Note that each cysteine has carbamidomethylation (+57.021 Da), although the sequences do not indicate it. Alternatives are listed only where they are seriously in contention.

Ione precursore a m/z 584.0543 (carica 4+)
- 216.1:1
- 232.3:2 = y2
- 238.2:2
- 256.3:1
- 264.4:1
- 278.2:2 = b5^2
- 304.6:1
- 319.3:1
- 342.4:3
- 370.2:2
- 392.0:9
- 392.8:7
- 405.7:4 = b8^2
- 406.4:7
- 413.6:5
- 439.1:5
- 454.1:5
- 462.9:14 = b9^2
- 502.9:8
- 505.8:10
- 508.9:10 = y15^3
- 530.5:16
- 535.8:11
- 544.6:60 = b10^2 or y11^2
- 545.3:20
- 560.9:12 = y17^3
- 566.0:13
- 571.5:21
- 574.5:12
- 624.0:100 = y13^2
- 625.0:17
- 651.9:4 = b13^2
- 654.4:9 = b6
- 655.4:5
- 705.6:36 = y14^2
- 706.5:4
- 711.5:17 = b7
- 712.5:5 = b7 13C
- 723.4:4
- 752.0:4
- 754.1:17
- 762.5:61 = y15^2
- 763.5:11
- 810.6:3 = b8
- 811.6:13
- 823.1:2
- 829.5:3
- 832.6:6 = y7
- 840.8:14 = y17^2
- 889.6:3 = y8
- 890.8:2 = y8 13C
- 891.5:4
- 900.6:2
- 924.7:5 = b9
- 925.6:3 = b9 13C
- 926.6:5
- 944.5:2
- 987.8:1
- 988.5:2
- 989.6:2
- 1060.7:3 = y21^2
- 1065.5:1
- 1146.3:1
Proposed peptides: {"GRDILVGVNYASGAAGIRDESGR": "99%"}
Error: -0.1 ppm | Backbone bonds with an ion: 11 of 22 | Observed mass: 2332.188 Da

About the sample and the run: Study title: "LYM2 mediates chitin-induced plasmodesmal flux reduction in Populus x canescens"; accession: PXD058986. In terms of species, the sample is from Populus tremula x Populus alba. Recorded for this sample: strain: INRA 717-1B4; material: leaf; extract: chitin bead affinity pull-down, SDS-PAGE gel slice in-gel tryptic digest. Protease: trypsin. Instrument for these spectra: LTQ Orbitrap Velos. Fragment masses are of low resolution, good to about 0.5 m/z.